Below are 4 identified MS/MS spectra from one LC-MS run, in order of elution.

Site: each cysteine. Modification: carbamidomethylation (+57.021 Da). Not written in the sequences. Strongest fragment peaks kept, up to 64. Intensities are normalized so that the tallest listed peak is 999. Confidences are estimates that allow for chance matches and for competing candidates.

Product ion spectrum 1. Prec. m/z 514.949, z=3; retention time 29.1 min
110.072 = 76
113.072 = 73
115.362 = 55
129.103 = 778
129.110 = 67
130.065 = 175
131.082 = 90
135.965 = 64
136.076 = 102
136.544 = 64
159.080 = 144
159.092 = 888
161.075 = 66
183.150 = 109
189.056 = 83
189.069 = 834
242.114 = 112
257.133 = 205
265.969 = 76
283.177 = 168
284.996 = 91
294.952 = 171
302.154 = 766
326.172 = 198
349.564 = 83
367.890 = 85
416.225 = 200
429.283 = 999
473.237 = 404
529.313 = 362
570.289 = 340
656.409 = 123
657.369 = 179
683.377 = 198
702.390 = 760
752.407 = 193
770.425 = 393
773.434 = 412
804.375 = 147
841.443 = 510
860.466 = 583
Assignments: y1-18 (129.103), W immonium (159.092), SPG internal (242.114), PGK internal (283.177), y4 (429.283), b4 (473.237), b5 (570.289), b6 (683.377), y6 (702.390), y7 (773.434), b8 (841.443), y8 (860.466)
Candidate peptides:
#1 KSQEPLSAWSPGKK (90%)
Intensity explained: 54%
Source protein: Inactive polypeptide N-acetylgalactosaminyltransferase-like protein 5 (GALNTL5, Q7Z4T8)
Species: Homo sapiens

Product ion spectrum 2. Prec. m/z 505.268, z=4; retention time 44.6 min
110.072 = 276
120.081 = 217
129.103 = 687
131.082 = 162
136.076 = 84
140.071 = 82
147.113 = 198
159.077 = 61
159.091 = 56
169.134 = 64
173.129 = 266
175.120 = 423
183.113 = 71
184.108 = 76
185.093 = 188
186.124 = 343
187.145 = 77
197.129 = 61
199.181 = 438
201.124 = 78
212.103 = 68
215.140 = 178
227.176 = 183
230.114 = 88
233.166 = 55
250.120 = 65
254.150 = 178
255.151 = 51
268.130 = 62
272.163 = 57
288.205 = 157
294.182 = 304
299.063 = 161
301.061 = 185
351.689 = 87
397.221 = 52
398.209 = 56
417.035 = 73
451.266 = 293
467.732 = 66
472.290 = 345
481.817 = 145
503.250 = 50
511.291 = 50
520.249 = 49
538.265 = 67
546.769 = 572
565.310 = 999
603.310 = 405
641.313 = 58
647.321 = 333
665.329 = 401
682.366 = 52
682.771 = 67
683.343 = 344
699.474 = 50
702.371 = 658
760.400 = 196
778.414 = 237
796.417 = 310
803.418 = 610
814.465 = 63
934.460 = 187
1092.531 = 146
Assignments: H immonium (110.072), TG-28 internal (131.082), Y immonium (136.076), TG internal (159.077), IS-28 internal (173.129), y1 (175.120), IS-18 internal (183.113), PS internal (185.093), GK internal (186.124), TI-28 internal (187.145), TI-18 internal (197.129), II-28 internal (199.181), IS internal (201.124), b2-18 (212.103), TI internal (215.140), II internal (227.176), b2 (230.114), ISA-18 internal (254.150), ISA internal (272.163), y2 (288.205), y5^2+ (351.689), b4-18 (397.221), b4-17 (398.209), y3 (451.266), y7^2+ (467.732), y8^2+ (503.250), y9^2+ (546.769), y4 (565.310), y10^2+ (603.310), b7-17 (683.343), y5 (702.371), b8-17 (796.417), y6 (803.418), y7 (934.460), y9 (1092.531)
Candidate peptides:
#1 QTGKPSTIISAMTHNYLR (99%)
Intensity explained: 65%
Source protein: Inactive polypeptide N-acetylgalactosaminyltransferase-like protein 5 (GALNTL5, Q7Z4T8)
Species: Homo sapiens

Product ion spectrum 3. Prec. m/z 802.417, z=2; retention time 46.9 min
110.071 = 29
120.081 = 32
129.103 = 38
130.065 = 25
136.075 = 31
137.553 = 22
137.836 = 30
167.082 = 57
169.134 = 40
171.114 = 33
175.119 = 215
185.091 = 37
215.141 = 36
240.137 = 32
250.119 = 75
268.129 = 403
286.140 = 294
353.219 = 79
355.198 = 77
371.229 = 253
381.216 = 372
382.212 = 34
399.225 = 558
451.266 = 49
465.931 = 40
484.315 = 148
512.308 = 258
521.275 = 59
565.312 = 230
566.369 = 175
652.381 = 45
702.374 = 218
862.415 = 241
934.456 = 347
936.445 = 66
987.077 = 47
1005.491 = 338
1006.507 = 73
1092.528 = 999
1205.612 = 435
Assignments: H immonium (110.071), Y immonium (136.075), b2-18 (167.082), y1 (175.119), b2 (185.091), TI internal (215.141), b3-18 (268.129), b3 (286.140), a4 (371.229), b4-18 (381.216), b4 (399.225), y3 (451.266), a5 (484.315), b5 (512.308), y4 (565.312), y5 (702.374), y7 (934.456), y8 (1005.491), y9 (1092.528), y10 (1205.612)
Candidate peptides:
#1 PSTIISAMTHNYLR (99%)
Intensity explained: 81%
Source protein: Inactive polypeptide N-acetylgalactosaminyltransferase-like protein 5 (GALNTL5, Q7Z4T8)
Species: Homo sapiens

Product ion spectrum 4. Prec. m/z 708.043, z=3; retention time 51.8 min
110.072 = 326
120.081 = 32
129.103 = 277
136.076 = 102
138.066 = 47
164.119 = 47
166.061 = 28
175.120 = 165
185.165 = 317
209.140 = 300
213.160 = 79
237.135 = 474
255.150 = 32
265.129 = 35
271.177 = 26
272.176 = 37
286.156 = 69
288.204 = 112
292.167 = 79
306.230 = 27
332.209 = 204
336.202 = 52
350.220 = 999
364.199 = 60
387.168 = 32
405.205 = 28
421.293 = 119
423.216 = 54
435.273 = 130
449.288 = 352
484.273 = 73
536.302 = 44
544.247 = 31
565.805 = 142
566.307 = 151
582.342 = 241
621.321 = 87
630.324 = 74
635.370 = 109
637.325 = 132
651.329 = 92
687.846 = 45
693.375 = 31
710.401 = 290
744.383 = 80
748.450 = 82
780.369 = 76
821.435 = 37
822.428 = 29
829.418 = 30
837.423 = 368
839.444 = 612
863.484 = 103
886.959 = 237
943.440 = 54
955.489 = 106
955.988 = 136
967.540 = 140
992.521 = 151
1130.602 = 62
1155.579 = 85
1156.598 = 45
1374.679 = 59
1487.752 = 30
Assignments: H immonium (110.072), F immonium (120.081), Y immonium (136.076), y1 (175.120), a2 (185.165), VH-28 internal (209.140), b2 (213.160), VH internal (237.135), y2-17 (271.177), VW internal (286.156), y2 (288.204), YK internal (292.167), b3-18 (332.209), VHV internal (336.202), b3 (350.220), a4 (421.293), HVW internal (423.216), y3 (435.273), b4 (449.288), y7^2+ (484.273), HVWL internal (536.302), y8^2+ (565.805), y8^2+ M+1 (566.307), y4 (582.342), y9-18^2+ (621.321), y9^2+ (630.324), b5 (635.370), y14^3+ (637.325), y10^2+ (687.846), y5-17 (693.375), y5 (710.401), y11^2+ (744.383), b6 (748.450), y6-18 (821.435), y12^2+ (837.423), y6 (839.444), b7 (863.484), y13^2+ (886.959), y14^2+ (955.489), y14^2+ M+1 (955.988), y7 (967.540), b8 (992.521), y8 (1130.602), b9 (1155.579), y10 (1374.679), y11 (1487.752)
Candidate peptides:
#1 LVHVWLDEYKEQFFLR (99%)
Intensity explained: 88%
Source protein: Inactive polypeptide N-acetylgalactosaminyltransferase-like protein 5 (GALNTL5, Q7Z4T8)
Species: Homo sapiens

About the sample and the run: The sample was taken from Homo sapiens. The protein sample was treated with trypsin for digestion. The experiment used HCD for fragmentation.